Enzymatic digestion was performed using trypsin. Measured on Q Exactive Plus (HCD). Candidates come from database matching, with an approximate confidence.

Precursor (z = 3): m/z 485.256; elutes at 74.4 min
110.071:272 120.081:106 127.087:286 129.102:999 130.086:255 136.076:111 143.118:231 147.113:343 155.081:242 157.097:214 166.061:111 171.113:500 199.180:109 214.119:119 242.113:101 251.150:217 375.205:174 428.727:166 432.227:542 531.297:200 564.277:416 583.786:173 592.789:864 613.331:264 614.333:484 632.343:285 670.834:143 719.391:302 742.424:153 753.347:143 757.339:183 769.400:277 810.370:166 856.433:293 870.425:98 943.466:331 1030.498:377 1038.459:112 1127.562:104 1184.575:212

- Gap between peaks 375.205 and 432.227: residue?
  The gap comes to 57.022. The residue that fits is glycine (G), residue mass 57.021.

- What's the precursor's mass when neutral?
  The expression (m/z − 1.00728) × 3 evaluates to 1452.746 Da.

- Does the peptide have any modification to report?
  No, nothing to report.

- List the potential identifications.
  IGVGPSSSHTVGPMK (0.99)

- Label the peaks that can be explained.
  imm H 110.071; int GP-CO 127.087; y1-H2O 129.102; y1-NH3 130.086; a2 143.118; y1 147.113; int GP 155.081; int GV 157.097; b2 171.113; int GVG 214.119; int GPS 242.113; y3 375.205; y4 432.227; y5 531.297; y11^2+ 564.277; y12-H2O^2+ 583.786; y12^2+ 592.789; y6-H2O 614.333; y6 632.343; y14^2+ 670.834; y7 769.400; y8 856.433; y9 943.466; y10 1030.498; y12 1184.575